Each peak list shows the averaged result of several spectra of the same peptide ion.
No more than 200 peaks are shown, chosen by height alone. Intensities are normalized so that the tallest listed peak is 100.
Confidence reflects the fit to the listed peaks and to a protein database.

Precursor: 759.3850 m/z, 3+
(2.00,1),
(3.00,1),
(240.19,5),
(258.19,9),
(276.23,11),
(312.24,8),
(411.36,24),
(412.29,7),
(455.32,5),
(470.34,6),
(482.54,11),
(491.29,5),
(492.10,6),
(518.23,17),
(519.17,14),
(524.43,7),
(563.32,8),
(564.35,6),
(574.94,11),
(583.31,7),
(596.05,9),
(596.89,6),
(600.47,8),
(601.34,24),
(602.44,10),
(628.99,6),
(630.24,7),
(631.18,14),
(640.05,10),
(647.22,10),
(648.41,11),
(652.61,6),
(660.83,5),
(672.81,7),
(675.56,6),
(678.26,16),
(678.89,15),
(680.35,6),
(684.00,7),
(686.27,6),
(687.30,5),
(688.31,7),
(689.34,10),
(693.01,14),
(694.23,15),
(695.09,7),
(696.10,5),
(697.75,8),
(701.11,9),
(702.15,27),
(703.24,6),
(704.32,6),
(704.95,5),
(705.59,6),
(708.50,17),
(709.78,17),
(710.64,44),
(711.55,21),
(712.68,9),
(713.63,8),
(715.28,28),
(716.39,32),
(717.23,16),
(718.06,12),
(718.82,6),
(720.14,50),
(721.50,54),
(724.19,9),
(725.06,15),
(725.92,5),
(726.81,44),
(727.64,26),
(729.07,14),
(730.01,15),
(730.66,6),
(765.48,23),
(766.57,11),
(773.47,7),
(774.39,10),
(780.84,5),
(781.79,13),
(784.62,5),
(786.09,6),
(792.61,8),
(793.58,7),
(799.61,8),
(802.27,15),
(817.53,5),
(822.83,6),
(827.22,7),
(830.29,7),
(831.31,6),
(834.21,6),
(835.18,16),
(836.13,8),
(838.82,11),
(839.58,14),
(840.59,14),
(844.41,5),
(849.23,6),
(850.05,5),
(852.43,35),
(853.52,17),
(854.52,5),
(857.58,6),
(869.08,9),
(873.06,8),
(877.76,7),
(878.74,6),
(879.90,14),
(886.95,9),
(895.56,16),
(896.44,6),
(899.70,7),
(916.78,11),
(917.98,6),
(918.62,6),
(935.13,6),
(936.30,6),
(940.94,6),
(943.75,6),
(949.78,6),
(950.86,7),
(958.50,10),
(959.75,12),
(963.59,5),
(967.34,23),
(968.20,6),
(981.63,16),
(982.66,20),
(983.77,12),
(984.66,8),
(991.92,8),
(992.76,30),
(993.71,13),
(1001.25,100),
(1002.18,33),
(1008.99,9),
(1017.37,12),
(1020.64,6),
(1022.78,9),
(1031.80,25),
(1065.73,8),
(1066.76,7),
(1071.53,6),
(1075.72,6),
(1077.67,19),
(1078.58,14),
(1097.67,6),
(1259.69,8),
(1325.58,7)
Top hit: NEDKIDKNEIGYQKPLDEK
Assignment confidence: near certain, 99%
PTMs: none
Share of listed intensity explained: 25%
Taxon: Plasmodium falciparum
Order not shown by the fragments: I5-D6, K7-E9, P15-L16
Ion assignments: 276.23 = y2 +EK | 601.34 = y5 +PLD | 857.58 = y7 +QK | 1020.64 = y8 +Y | 1077.67 = y9 +G | 596.05 = y10++ +I | 781.79 = y13++ +KNE | 895.56 = y15++ +ID | 959.75 = y16++ +K | 1017.37 = y17++ +D | 721.50 = y18+++ +E | 715.28 = b6 | 628.99 = b11++ | 710.64 = b12++ +Y | 774.39 = b13++ +Q | 943.75 = b16++ +KPL | 1001.25 = b17++ +D | 1065.73 = b18++ +E | 258.19 = y2-H2O | 765.48 = b13-H2O++ | 600.47 = b10++ or b5 | 838.82 = b14++ or y14++ | 602.44 = y5 isotope | 1078.58 = y9 isotope

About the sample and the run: Species: Plasmodium falciparum. Fragmented using CID. Low-resolution MS/MS; allow 0.5 m/z on fragment masses.